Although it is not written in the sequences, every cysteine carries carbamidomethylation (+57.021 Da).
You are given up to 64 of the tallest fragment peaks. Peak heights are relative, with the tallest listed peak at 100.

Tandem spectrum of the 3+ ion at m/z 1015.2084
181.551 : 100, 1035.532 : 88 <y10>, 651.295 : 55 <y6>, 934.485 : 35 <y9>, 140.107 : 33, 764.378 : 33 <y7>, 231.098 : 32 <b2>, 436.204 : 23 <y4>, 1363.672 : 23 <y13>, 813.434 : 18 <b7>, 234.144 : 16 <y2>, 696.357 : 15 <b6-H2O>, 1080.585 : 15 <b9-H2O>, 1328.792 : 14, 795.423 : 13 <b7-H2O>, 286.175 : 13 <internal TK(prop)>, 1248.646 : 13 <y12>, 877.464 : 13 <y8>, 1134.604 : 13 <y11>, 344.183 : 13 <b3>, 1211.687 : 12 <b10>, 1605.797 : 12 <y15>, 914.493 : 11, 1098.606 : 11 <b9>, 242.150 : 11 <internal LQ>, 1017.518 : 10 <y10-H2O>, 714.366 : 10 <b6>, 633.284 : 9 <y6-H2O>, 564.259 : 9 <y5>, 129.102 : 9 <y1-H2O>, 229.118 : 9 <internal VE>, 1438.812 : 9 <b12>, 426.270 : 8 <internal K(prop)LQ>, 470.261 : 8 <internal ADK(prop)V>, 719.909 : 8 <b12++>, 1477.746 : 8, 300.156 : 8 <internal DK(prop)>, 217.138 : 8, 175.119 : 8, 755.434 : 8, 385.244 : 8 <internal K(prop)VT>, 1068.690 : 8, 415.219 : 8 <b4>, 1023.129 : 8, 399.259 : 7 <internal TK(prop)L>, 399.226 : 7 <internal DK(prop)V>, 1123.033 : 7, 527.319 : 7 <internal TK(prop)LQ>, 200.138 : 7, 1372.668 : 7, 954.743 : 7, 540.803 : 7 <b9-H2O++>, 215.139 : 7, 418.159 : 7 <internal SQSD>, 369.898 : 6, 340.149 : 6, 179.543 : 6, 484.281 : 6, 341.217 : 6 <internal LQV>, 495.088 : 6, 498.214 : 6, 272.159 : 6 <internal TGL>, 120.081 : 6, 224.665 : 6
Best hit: TELADK(prop)VTK(prop)LQVELDNVTGLLSQSDSK
Confidence: 90%
Modified residues: propionylation on K6 and propionylation on K9 | Molecular formula: C131H223N33O49 | Mass error: +2.0 ppm | Share of listed intensity explained: 69% | Protein: Myosin-9 (MYH9, P35579)

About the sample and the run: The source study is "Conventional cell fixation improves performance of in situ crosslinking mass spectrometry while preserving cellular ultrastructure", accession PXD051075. The study covers Escherichia coli and Homo sapiens. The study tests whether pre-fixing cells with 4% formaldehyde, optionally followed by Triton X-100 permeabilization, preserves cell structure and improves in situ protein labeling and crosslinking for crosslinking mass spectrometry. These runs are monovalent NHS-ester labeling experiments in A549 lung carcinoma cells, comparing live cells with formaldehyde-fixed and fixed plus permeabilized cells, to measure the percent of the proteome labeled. Sample details: strain: A549; material: cells; treatment: no fixation; dose: 1 mM labeling reagent; time: 30 min labeling; medium: Ham's F-12K with 10% FBS. Enzyme: trypsin. Instrument = Orbitrap Eclipse; fragmentation = HCD.